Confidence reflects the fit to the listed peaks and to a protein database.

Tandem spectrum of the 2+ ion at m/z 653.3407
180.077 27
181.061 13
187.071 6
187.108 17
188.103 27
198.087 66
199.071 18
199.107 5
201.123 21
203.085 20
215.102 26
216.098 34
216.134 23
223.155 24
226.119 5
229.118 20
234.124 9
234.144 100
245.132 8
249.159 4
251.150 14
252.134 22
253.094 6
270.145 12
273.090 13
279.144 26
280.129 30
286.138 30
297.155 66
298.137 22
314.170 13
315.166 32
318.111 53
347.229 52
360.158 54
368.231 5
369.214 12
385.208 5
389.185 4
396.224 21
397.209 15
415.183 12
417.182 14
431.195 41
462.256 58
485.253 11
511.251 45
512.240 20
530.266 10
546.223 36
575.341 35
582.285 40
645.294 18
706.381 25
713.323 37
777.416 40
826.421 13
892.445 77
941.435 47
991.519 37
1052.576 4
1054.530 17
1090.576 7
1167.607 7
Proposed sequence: QSVVDAMLDISK
Conf.: 0.99
Mods: none | Precursor mass error: +1.7 ppm | Explained intensity: 80% | Organism: Leishmania mexicana | Neutral mass: 1304.667 Da
Fragment ions:
180.077 27 ?
181.061 13 ?
187.071 6 internal DA
187.108 17 internal SV
188.103 27 a2
198.087 66 b2-H2O
199.071 18 b2-NH3
199.107 5 ?
201.123 21 internal IS
203.085 20 internal AM
215.102 26 internal VD
216.098 34 b2
216.134 23 y2-H2O
223.155 24 ?
226.119 5 ?
229.118 20 internal LD
234.124 9 ?
234.144 100 y2
245.132 8 internal ML
249.159 4 ?
251.150 14 ?
252.134 22 ?
253.094 6 ?
270.145 12 ?
273.090 13 ?
279.144 26 ?
280.129 30 ?
286.138 30 internal VDA
297.155 66 b3-H2O
298.137 22 b3-NH3
314.170 13 internal VVD
315.166 32 b3
318.111 53 internal DAM
347.229 52 y3
360.158 54 internal MLD
368.231 5 ?
369.214 12 ?
385.208 5 internal VVDA
389.185 4 ?
396.224 21 b4-H2O
397.209 15 b4-NH3
415.183 12 ?
417.182 14 internal VDAM
431.195 41 internal DAML
462.256 58 y4
485.253 11 ?
511.251 45 b5-H2O
512.240 20 b5-NH3
530.266 10 ?
546.223 36 ?
575.341 35 y5
582.285 40 b6-H2O
645.294 18 ?
706.381 25 y6
713.323 37 b7-H2O
777.416 40 y7
826.421 13 b8-H2O
892.445 77 y8
941.435 47 b9-H2O
991.519 37 y9
1052.576 4 ?
1054.530 17 b10-H2O
1090.576 7 y10
1167.607 7 ?

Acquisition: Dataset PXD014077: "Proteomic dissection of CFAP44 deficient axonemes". Biological source: Leishmania mexicana MHOM/GT/2001/U1103. Experimental condition: strain: MHOM/GT/2001/U1103 Cas9 T7; material: flagellar skeletons (axonemes) of promastigotes; genotype: parental (Cas9 T7); extract: detergent- and salt-insoluble flagellar skeleton fraction. Cleavage enzyme: trypsin. These are HCD spectra acquired on Q Exactive.